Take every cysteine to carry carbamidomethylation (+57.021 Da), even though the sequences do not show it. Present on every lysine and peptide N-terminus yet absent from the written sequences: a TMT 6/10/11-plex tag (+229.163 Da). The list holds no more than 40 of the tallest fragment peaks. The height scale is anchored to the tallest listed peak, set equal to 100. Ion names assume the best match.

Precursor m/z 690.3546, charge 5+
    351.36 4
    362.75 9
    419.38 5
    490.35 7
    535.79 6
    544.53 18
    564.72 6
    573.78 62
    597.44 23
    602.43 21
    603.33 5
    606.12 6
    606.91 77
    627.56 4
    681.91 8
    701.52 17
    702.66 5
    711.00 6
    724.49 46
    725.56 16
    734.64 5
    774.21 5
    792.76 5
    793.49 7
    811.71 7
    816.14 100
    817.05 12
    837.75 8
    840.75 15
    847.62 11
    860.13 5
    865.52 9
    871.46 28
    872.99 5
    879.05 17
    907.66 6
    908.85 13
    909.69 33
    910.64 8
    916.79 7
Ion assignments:
  362.75 y6 2+
  490.35 y4
  602.43 b4
  603.33 b4 isotope
  627.56 y5
  701.52 b5
  702.66 b5 isotope
  711.00 y12 2+
  724.49 y6
  725.56 y6 isotope
  816.14 y14 2+
  840.75 y23 3+
  860.13 b15 2+
  865.52 y15 2+
  879.05 y24 3+
  909.69 b16 2+
Call: TTGIVLDSGDGVTHNVPIYEGYALPHAIMR, carrying a sodium ion in place of a proton (+21.982 Da) at an undetermined site
Posterior probability: 90%

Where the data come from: The material is from Mus musculus. Experimental condition: strain: Diversity Outbred; material: heart; mixed in run: 10 mice of ages 6, 12 and 18 months, both sexes. Peptides were generated by digestion with trypsin. Instrument: Orbitrap Fusion (fragmentation by CID). MS2 resolution: low (0.5 m/z tolerance).